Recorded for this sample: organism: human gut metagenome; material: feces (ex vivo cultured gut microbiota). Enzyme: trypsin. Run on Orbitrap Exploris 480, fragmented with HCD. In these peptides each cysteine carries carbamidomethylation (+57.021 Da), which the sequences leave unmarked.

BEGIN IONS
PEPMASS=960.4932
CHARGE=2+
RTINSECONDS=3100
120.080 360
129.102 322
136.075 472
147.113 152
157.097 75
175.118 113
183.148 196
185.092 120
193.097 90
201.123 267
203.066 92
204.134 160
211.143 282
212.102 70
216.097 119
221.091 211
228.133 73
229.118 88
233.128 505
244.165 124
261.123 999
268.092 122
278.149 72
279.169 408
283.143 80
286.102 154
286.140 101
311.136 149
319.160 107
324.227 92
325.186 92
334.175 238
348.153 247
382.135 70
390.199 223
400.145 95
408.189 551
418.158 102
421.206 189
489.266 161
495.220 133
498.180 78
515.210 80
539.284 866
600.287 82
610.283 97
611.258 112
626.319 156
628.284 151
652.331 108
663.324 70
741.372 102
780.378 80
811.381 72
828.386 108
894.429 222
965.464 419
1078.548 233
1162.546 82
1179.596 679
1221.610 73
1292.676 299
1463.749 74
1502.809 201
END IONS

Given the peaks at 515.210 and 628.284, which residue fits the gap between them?
Here the gap is 113.074, a match for leucine or isoleucine (L/I) with its residue mass of 113.084.

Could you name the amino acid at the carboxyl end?
K = lysine.

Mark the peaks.
129.102: y1-H2O+ | 136.075: imm Y | 147.113: y1+ | 203.066: b2+ | 204.134: y2+ | 286.102: b3-H2O+ | 286.140: int VAD | 319.160: y3+ | 324.227: int PLI | 325.186: int NPL | 334.175: int YVA | 390.199: y4+ | 400.145: b4-H2O+ | 418.158: b4+ | 489.266: y5+ | 498.180: b5-NH3+ | 515.210: b5+ | 610.283: b6-H2O+ | 611.258: b6-NH3+ | 628.284: b6+ | 652.331: y6+ | 741.372: b7+ | 780.378: y7+ | 894.429: y8+ | 965.464: y9+ | 1078.548: y10+ | 1179.596: y11+ | 1292.676: y12+ | 1502.809: y14+

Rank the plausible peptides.
DSTNPLITIANQYVADGK
Match confidence: high, 99%
Runners-up: none